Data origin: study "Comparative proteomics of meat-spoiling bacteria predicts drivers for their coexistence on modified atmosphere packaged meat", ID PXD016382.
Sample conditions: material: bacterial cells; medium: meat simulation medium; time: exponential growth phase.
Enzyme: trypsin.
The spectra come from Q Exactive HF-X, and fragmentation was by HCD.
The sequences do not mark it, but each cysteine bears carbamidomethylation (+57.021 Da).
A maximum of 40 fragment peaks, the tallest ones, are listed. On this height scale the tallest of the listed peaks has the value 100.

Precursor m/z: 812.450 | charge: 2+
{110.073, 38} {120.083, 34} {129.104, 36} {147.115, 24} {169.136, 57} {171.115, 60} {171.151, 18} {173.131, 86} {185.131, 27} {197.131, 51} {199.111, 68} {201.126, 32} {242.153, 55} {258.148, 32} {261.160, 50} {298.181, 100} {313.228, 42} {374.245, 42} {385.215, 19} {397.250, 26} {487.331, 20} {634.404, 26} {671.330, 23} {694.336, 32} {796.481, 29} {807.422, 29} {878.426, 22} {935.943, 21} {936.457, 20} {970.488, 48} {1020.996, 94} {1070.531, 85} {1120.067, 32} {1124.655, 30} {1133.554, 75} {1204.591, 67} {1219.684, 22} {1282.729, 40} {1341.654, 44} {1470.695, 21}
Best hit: SIGFTNEQIFIINK
Chance of being right: 99%
Runners-up: n/a
Matched intensity: 24% | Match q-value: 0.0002 | Neutral mass: 1622.885 Da
Interpreted peaks: a2 (173.131), y2 (261.160), y3 (374.245), y1-H2O (129.104), imm. F (120.083), b2 (201.126), b3 (258.148), y5 (634.404), y1 (147.115), y10 (1219.684), y4 (487.331)
Likely also present: TPVVGIDVWEHAYYLNYQNR, charge 3, m/z 813.08; its peaks: b2 (199.111), b3 (298.181), b4 (397.250), y5 (694.336), y6 (807.422), y7 (970.488), y8 (1133.554), y9 (1204.591), y10 (1341.654), y11 (1470.695)